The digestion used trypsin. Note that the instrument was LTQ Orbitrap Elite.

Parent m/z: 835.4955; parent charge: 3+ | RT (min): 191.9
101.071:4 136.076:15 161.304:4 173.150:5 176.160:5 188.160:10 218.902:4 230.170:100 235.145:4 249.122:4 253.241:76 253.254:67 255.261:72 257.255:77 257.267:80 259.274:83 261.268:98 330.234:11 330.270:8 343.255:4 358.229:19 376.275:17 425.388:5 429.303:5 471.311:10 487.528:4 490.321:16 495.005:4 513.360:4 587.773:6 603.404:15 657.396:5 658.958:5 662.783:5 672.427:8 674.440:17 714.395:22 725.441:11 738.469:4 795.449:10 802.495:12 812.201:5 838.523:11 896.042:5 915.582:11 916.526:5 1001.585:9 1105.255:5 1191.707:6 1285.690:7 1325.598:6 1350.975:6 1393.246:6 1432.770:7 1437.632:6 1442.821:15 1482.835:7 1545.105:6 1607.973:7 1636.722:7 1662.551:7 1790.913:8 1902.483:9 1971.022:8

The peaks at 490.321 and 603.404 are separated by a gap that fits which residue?
Delta = 113.083; match: leucine or isoleucine (L/I) (residue mass 113.084).

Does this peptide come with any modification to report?
Yes, a TMT 6/10/11-plex tag on the N-terminus, a TMT 6/10/11-plex tag on K5 and a TMT 6/10/11-plex tag on K15.

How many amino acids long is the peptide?
A total of 15 residues.

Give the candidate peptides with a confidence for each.
(+229.16)-QIQDK(+229.16)LEEFIQALNK(+229.16) (99%)

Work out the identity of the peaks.
y1 (376.28), y2 (490.32), y3 (603.40), y4 (674.44), y5 (802.50), y6 (915.58), y8 (1191.71), y11^2 (896.04), b1 (358.23), b2 (471.31), b4 (714.40), b7^2 (657.40), b8 (1442.82), b9^2 (795.45), a1 (330.23), Q immonium (101.07), tag ion (230.17)

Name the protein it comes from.
Optic atrophy protein 1 (MGAL_10B091414, A0A8B6EEU1), residues 248 to 262.

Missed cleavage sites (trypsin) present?
Yes, 1; the enzyme did not cut after K5.

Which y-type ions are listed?
y1, y2, y3, y4, y5, y6, y8 and y11.